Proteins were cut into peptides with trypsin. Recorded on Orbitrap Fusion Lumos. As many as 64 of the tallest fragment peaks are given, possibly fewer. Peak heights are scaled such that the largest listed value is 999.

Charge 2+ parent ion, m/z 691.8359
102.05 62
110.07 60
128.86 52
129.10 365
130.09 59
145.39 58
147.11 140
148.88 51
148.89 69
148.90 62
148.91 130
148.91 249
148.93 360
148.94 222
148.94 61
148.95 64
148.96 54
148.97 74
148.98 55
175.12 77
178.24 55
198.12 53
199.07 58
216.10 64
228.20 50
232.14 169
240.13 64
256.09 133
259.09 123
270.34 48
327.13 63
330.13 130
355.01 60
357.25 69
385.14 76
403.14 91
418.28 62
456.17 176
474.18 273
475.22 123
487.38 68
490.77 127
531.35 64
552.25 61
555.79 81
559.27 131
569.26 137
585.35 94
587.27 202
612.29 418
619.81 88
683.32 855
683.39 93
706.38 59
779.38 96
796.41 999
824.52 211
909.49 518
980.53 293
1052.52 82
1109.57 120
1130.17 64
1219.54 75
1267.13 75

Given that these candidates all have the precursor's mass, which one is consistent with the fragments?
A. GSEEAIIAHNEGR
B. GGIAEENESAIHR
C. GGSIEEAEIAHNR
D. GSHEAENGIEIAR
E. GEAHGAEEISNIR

A; GSEEAIIAHNEGR. The matched b and y ions number 14 for A, 1 for B, 1 for C, 3 for D and 1 for E.

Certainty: 99%
Annotated peaks: {"y1": 175.12, "y2": 232.14, "y4": 475.22, "y5": 612.29, "y6": 683.32, "y7": 796.41, "y8": 909.49, "y9": 980.53, "y9^2": 490.77, "y10": 1109.57, "y11^2": 619.81, "b4": 403.14, "b5": 474.18, "b6": 587.27, "y7-NH3": 779.38, "b3-H2O": 256.09, "b4-H2O": 385.14, "b5-H2O": 456.17, "b6-H2O": 569.26, "a6": 559.27, "int. EE": 259.09, "int. EEA": 330.13, "immonium E": 102.05, "immonium H": 110.07}